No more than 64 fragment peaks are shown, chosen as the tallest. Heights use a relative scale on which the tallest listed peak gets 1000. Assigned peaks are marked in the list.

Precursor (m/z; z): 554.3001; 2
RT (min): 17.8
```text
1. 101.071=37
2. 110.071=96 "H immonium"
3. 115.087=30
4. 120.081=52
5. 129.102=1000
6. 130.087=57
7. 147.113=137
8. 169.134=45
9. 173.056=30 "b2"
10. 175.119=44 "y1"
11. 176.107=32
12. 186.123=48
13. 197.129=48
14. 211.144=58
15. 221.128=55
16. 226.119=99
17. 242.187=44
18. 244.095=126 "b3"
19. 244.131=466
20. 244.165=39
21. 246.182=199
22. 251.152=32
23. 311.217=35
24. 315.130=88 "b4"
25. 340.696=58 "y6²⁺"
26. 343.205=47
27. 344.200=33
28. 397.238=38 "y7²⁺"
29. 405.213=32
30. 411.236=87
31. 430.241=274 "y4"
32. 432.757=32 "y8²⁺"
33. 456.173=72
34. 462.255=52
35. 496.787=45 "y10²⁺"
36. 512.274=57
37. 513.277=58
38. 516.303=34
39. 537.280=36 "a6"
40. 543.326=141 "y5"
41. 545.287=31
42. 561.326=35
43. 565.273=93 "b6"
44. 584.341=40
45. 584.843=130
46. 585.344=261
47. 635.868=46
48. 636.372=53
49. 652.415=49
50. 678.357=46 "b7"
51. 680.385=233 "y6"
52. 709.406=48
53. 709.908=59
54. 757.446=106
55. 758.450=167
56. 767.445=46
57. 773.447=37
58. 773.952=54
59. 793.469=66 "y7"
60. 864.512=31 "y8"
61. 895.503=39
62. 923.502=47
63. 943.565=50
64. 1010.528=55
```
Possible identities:
* DGAALHIPASR | 0.99
Mods: none
Formula: C47H78N16O15
Monoisotopic mass: 1106.5833 Da
Backbone bonds with an ion: 8 of 10
Observed mass: 1106.586 Da

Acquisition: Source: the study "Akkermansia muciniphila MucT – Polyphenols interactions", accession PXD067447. The sample was sourced from Akkermansia muciniphila ATCC BAA-835. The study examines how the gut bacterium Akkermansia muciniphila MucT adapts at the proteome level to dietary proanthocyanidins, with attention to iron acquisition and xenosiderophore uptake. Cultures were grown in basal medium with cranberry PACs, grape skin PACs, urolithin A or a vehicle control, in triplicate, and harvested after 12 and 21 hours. Proteins were subjected to digestion with trypsin. Note that the data were acquired on Orbitrap Exploris 480 with HCD fragmentation.